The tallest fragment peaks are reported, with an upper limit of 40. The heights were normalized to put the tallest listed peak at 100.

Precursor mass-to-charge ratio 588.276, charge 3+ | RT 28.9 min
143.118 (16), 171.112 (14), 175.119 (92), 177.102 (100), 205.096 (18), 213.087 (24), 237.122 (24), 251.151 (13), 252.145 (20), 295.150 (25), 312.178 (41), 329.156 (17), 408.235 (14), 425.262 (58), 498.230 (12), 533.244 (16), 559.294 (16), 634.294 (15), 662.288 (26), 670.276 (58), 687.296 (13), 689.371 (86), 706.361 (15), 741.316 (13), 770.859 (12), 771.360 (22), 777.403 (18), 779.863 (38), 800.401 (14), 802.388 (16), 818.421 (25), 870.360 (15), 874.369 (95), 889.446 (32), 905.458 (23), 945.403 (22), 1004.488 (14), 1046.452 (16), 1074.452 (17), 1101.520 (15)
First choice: GFGDREPDAETYLHR
Est. probability: 99%
Modifications: none; Chemical formula: C76H111N23O26; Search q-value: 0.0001; Species: Madurella mycetomatis
What each peak is:
- 175.119: y1
- 177.102: a2
- 205.096: b2
- 213.087: int. PD
- 251.151: int. LH
- 295.150: y2-NH3
- 312.178: y2
- 329.156: int. GDR
- 408.235: y3-NH3
- 425.262: y3
- 498.230: int. DREP
- 533.244: b5
- 634.294: a6
- 662.288: b6
- 689.371: y5
- 770.859: y13-H2O^2+
- 771.360: y13-NH3^2+
- 779.863: y13^2+
- 800.401: y6-H2O
- 818.421: y6
- 874.369: b8
- 889.446: y7
- 945.403: b9
- 1004.488: y8
- 1046.452: a10
- 1074.452: b10
- 1101.520: y9

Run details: organism=Madurella mycetomatis. Experimental condition: strain: MM55; material: mycelia; treatment: iron limitation; time: 7 days; medium: iron-deplete yeast nitrogen base with glucose and glutamine, pH 6.5; extract: SDS lysate, FASP tryptic digest. Digestion protease: trypsin. For these measurements the instrument was Q Exactive and fragmentation was done by HCD.